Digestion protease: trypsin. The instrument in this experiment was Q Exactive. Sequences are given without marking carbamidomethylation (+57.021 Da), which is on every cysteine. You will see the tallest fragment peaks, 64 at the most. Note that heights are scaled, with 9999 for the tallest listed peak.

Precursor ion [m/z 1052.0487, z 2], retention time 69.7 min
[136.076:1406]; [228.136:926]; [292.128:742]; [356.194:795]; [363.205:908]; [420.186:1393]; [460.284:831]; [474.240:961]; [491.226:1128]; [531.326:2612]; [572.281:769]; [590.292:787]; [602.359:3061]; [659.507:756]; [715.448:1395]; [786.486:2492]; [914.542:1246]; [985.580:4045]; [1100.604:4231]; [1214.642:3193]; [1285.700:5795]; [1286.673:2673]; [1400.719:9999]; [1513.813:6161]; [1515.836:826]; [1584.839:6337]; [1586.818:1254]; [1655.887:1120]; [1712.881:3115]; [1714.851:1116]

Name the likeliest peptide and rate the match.
#1 VGAYGAALDANDAQALAAALTR (confidence 0.99)

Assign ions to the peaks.
| m/z | ion |
|---|---|
| 460.284 | y4 |
| 531.326 | y5 |
| 602.359 | y6 |
| 715.448 | y7 |
| 786.486 | y8 |
| 914.542 | y9 |
| 985.580 | y10 |
| 1100.604 | y11 |
| 1214.642 | y12 |
| 1285.700 | y13 |
| 1400.719 | y14 |
| 1513.813 | y15 |
| 1584.839 | y16 |
| 1655.887 | y17 |
| 1712.881 | y18 |
| 228.136 | b3 |
| 590.292 | b7 |
| 1714.851 | b19 |
| 572.281 | b7-H2O |
| 292.128 | internal GAY |
| 136.076 | Y immonium |

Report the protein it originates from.
Ubiquinol-cytochrome c chaperone domain-containing protein (BruAb1_0789, Q57DX7), residues 112 to 133.

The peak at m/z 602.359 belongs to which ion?
At m/z 602.359 the ion is y6, which denotes the last 6 residues (AAALTR), charge 1+.

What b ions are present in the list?
b3, b7 and b19.